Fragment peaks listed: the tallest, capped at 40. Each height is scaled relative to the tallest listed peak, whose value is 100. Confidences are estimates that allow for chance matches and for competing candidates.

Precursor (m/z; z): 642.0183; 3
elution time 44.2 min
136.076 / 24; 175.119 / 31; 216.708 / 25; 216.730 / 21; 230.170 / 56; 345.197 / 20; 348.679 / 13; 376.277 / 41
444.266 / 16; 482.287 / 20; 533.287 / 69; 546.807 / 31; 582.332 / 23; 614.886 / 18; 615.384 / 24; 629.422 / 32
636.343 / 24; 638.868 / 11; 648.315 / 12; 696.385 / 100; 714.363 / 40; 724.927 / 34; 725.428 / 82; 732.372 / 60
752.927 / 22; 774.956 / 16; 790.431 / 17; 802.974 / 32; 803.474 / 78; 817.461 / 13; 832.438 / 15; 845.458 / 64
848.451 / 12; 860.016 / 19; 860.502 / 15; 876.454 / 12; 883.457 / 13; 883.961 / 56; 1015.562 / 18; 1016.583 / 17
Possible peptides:
1. (tmt)-DK(tmt)FNEALDIMNR (confidence 99%)
Formula: C78[13C]8H140N20[15N]2O25S
Error: +2.1 ppm
Backbone bonds with an ion: 8 of 11
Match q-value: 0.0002
Protein's organism: Rattus norvegicus
Observed mass: 1923.033 Da
Stretches of unproven order: K2-N4, M10-N11
Assignments: 175.119: y1, 230.170: cleaved tag, 345.197: b1, 482.287: b4++, 533.287: y4, 546.807: b5++, 582.332: b6++, 636.343: precursor-NH3+++, 638.868: b7++, 648.315: y5, 696.385: b8++, 752.927: b9++, 790.431: y11++, 832.438: y7

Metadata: Taxon: Rattus norvegicus. The sample: material: adenohypophysis; multiplexed conditions: negative control and GnRH (gonadorelin) treated. Protease: trypsin. The instrument in this experiment was Q Exactive HF; ions were fragmented by HCD.